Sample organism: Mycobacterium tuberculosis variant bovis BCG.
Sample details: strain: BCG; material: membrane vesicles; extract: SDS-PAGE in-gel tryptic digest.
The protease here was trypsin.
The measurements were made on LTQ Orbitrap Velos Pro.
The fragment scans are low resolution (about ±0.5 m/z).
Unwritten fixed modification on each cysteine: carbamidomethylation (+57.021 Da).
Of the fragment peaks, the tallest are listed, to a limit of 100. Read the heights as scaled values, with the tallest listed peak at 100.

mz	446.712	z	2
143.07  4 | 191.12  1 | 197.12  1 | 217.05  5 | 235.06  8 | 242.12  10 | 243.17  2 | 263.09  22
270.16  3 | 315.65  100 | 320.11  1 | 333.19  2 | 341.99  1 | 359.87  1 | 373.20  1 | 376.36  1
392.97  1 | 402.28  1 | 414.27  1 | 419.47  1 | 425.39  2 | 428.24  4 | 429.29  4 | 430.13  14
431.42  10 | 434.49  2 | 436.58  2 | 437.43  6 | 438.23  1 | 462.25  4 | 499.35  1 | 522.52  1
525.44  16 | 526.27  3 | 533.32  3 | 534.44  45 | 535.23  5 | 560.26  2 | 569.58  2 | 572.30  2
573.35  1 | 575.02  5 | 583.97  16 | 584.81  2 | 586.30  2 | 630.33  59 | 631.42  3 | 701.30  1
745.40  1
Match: FDPAESAR
Probability: 99%
PTMs: none
Matched intensity: 52%
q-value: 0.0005
Order not shown by the fragments: F1-D2, S6-R8
Fragment assignments: {"333.19": "y(3)", "462.25": "y(4)", "533.32": "y(5)", "630.33": "y(6)", "315.65": "y(6)++", "263.09": "b(2)", "560.26": "b(5)", "235.06": "a(2)", "631.42": "y(6) M+1"}